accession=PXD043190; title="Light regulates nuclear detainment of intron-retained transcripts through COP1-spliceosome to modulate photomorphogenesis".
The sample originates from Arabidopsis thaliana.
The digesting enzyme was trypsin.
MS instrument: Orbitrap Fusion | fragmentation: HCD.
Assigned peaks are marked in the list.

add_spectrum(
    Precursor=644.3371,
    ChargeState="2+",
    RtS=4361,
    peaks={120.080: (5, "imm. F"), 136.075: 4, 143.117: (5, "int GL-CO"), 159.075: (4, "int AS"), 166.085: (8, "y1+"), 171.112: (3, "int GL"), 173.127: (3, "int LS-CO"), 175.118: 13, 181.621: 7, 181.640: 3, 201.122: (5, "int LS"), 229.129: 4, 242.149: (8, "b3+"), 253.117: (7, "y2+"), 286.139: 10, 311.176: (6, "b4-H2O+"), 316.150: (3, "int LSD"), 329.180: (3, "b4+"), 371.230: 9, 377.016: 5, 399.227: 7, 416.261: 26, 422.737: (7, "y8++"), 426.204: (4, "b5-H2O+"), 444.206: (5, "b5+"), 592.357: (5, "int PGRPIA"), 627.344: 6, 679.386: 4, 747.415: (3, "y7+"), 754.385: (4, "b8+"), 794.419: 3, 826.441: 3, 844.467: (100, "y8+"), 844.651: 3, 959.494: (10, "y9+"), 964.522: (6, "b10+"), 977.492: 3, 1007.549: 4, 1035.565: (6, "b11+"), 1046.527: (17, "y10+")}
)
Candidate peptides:
1) AGLSDPGRPIASF | firm
Mods: none; Chemical formula: C57H90N16O18; Precursor error: -1.7 ppm; Share of listed intensity explained: 66%; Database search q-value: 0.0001; Measured neutral mass: 1286.660 Da; Residues whose order the peaks leave open: A1-L3, G7-R8, P9-I10